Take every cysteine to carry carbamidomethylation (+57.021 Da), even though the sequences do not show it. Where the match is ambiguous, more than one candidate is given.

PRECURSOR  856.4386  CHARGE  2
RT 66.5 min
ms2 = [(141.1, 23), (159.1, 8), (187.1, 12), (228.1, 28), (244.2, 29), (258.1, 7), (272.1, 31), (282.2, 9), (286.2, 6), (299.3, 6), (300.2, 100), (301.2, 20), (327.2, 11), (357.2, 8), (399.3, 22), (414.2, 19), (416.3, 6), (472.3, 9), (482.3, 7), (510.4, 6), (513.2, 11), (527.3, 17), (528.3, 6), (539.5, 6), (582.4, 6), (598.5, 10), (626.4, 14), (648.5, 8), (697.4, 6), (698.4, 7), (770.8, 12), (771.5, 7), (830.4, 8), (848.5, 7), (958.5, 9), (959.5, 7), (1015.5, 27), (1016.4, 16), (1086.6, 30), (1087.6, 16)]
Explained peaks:
244.2,y2
357.2,y3
472.3,y4
830.4,y7
958.5,y9
1015.5,y10
1086.6,y11
300.2,b2
399.3,b3
527.3,b4
626.4,b5
697.4,b6
648.5,y13-H2O^2
282.2,b2-H2O
510.4,b4-NH3
272.1,a2
598.5,a5
159.1,immonium W
528.3,b4 M+1
959.5,y9 M+1
1016.4,y10 M+1
1087.6,y11 M+1
Putative peptide: IWVQVAGGANEDDLPK, 0.99
Precursor error: +2.9 ppm | Bond coverage: 10 of 15 | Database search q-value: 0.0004 | Neutral mass: 1710.863 Da | Residues whose order the peaks leave open: I1-W2, G8-A9, N10-D12, P15-K16

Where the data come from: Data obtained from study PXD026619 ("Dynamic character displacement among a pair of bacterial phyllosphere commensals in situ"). The study's record names Rhizobium sp. Leaf68 and Sphingomonas sp. Leaf257. Proteins were subjected to digestion with trypsin. Acquisition: HCD on Orbitrap Fusion. The fragment scans are low resolution (about ±0.5 m/z).